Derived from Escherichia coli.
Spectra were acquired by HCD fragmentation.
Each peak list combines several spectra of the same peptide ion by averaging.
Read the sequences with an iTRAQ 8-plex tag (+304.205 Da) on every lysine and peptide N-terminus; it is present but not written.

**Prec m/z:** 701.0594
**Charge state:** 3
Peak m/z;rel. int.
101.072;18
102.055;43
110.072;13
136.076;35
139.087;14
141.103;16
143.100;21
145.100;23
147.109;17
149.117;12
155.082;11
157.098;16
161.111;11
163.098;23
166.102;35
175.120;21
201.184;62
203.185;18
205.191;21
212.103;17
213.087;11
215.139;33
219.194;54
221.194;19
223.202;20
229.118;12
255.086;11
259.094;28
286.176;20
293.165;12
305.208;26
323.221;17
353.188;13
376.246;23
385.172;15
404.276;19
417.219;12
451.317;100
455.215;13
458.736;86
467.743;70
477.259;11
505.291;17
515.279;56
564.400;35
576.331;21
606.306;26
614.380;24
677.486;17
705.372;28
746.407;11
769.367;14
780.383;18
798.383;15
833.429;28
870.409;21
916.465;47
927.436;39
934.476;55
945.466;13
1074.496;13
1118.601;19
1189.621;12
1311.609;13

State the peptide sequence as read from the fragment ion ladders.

Neutral mass 2100.156 Da (precursor m/z 701.0594, 3+).

y ladder as read from the C-terminus, with water plus a proton (19.018) as the base:
y1 451.317: +432.299 = K(+304.21)
y2 564.400: +113.083 = L/I
y3 677.486: +113.086 = L/I
From: last y ion; to: whole peptide (MH+); difference: 1423.68 = a gap that this step does not resolve

The b series is read from the N-terminus and starts from a proton (1.007):
b1 376.246: +375.239 = A with the terminal +304.21
b3 606.306: +230.060 = maybe D + D
b4 769.367: +163.061 = Y
b5 870.409: +101.042 = T
b6 927.436: +57.027 = G
b(n) 1311.609: +384.173 = a gap that this step does not resolve

From b 1311.609, y 677.486 and the neutral mass: 113.08 = L/I

Result: A[230.060]YTG[384.173]LLLK, incomplete where a mass is shown. L stands for leucine or isoleucine, which have the same mass.

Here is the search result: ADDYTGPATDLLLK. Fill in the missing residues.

Gap 230.060 -> DD (230.054)
Gap 384.173 -> PATD (384.164)
Its calculated mass is 2100.156 Da, and the precursor gives 2100.156.

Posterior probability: 99%
Matched peaks: {"136.076": "Y immonium", "305.208": "cleaved tag", "376.246": "b1", "385.172": "internal-PATD", "451.317": "y1", "564.400": "y2", "606.306": "b3", "677.486": "y3", "769.367": "b4", "870.409": "b5", "927.436": "b6", "1311.609": "b10"}